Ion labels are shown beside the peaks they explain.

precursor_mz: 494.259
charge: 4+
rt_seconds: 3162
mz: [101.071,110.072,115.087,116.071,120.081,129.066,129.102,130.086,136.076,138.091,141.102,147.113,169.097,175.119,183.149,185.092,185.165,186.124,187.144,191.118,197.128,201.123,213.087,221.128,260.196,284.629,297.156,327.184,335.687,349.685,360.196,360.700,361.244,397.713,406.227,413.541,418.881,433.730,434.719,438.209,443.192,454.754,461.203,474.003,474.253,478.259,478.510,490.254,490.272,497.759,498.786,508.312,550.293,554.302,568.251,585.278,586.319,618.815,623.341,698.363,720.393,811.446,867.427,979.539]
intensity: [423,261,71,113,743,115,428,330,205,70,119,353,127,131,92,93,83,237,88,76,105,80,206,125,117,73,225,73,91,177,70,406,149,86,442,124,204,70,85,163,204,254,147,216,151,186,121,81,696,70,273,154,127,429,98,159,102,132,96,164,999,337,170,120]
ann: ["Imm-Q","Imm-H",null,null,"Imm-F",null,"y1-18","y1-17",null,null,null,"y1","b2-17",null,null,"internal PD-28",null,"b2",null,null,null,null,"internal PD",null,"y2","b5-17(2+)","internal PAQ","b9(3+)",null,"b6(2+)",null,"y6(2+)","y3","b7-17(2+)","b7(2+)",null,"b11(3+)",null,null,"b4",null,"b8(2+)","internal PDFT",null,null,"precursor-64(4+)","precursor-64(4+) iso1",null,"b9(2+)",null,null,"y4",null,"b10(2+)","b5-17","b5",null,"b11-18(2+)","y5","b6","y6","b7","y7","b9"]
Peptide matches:
- KGDHFILPAQM[+15.9949]PDFTIK	99%
Monoisotopic mass: 1973.0081 Da; Matched intensity: 75%; Source protein: Putative mannose-6-phosphate isomerase YvyI (yvyI, P39841); Residues: 290-306; Organism: Bacillus subtilis; Measured neutral mass: 1973.007 Da

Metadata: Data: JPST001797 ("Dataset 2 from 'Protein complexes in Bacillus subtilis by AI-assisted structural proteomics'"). Organism(s): Bacillus subtilis subsp. subtilis str. 168. Sample details: strain: 168; material: cell debris (insoluble fraction); treatment: in-cell crosslinking with DSSO; fraction: SCX 14. Protein digestion was performed with trypsin. The instrument used was Q Exactive HF.